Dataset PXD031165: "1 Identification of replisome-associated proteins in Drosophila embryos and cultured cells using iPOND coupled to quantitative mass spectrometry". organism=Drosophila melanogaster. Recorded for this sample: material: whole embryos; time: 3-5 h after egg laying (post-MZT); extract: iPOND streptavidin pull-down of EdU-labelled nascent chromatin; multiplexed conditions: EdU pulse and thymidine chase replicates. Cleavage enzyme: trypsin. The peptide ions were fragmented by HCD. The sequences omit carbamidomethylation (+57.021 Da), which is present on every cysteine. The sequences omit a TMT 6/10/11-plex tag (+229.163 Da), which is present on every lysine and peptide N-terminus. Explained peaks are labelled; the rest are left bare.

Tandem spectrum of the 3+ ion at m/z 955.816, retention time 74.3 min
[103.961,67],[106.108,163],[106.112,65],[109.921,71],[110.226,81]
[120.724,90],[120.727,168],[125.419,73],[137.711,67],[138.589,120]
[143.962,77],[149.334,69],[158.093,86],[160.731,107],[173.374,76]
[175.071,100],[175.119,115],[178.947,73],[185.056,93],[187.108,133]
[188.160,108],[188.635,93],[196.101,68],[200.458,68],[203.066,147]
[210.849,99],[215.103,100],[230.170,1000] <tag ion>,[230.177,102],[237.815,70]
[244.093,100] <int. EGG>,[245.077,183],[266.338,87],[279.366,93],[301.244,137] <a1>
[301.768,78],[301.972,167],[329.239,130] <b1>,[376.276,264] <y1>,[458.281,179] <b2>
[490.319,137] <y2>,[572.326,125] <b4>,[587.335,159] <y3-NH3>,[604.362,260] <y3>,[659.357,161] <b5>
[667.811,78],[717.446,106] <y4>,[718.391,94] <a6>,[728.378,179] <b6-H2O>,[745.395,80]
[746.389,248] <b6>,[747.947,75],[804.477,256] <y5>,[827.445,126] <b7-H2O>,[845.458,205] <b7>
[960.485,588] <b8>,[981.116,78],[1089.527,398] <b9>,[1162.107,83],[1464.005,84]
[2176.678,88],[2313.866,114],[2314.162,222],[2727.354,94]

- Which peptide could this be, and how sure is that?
  * VEGGSSVDEISDVDSDQLSLNNK, 0.99

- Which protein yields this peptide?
  Eukaryotic translation initiation factor 5B (eIF5B, Q9NJH7), residues 15 to 37; it is shared, with other genes numbering 2.

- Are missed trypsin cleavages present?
  The peptide contains none.

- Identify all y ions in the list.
  y1, y2, y3, y4 and y5.